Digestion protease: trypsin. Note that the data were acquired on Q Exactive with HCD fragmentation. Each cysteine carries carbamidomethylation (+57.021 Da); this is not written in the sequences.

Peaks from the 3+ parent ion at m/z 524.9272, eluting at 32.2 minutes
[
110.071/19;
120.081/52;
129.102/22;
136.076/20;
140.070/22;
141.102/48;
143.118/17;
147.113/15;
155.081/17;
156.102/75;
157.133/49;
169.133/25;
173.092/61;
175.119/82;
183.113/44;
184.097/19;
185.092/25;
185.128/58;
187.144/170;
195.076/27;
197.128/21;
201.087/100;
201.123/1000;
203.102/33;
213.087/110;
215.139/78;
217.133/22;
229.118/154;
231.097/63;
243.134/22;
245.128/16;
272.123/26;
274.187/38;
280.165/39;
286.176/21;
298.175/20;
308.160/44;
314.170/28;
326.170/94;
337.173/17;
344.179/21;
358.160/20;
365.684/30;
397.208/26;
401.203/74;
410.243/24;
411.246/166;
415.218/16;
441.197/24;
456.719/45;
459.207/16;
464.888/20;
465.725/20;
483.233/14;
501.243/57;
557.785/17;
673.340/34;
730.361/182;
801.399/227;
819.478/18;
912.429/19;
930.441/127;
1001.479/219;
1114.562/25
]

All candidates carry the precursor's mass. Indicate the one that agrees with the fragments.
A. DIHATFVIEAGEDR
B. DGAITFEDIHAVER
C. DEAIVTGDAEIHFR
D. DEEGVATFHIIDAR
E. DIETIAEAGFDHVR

Option E: DIETIAEAGFDHVR. The b and y ion matches total 2 for A, 1 for B, 1 for C, 1 for D and 18 for E.

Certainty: secure, 99%
Fragment ions: 110.071 (imm(H)), 120.081 (imm(F)), 157.133 (internal IA-CO), 173.092 (internal AE-CO), 175.119 (y1), 185.128 (internal IA), 187.144 (internal TI-CO), 197.128 (internal TI-H2O), 201.087 (internal AE), 201.123 (a2), 203.102 (internal ET-CO), 213.087 (internal ET-H2O), 215.139 (internal TI), 229.118 (b2), 231.097 (internal ET), 243.134 (internal IE), 272.123 (internal AEA), 274.187 (y2), 286.176 (internal TIA), 314.170 (internal IAE), 326.170 (internal IET-H2O), 337.173 (y5^2), 344.179 (internal IET), 358.160 (b3), 365.684 (y6^2), 401.203 (y7^2), 411.246 (y3), 415.218 (internal ETIA), 441.197 (b4-H2O), 456.719 (y8-H2O^2), 459.207 (b4), 465.725 (y8^2), 501.243 (y9^2), 557.785 (y10^2), 673.340 (y5), 730.361 (y6), 801.399 (y7), 912.429 (y8-H2O), 930.441 (y8), 1001.479 (y9), 1114.562 (y10)